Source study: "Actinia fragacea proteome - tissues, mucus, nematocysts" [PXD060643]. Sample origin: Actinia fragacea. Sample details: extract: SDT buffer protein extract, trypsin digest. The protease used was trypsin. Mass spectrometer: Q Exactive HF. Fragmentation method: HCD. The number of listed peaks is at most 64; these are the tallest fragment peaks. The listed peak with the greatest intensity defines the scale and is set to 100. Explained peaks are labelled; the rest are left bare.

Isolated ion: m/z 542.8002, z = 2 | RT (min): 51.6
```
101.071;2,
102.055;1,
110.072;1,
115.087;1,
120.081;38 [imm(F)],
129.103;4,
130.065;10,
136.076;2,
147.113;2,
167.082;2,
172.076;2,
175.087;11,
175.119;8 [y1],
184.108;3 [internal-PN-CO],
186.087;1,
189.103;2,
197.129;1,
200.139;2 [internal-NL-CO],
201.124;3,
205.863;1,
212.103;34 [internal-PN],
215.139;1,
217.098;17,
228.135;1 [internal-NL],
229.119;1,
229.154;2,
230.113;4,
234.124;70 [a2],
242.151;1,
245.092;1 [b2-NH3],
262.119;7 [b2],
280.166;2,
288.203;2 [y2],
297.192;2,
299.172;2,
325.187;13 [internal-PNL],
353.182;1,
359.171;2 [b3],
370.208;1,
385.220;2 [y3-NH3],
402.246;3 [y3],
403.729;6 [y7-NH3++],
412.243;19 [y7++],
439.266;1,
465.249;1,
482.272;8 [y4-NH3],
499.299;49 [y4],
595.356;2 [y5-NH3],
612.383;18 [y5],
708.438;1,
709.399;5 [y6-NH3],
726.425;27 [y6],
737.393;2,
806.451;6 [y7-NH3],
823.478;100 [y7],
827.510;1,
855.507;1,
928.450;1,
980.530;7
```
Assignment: NFPNLPNLR
Estimated probability: 99%
Other possibilities: none found
Modified residues: none
Calculated monoisotopic mass: 1083.5825 Da
Error: +3.1 ppm
Matched intensity: 81%
Backbone bonds with an ion: 7 of 8
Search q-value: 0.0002
Observed mass: 1083.586 Da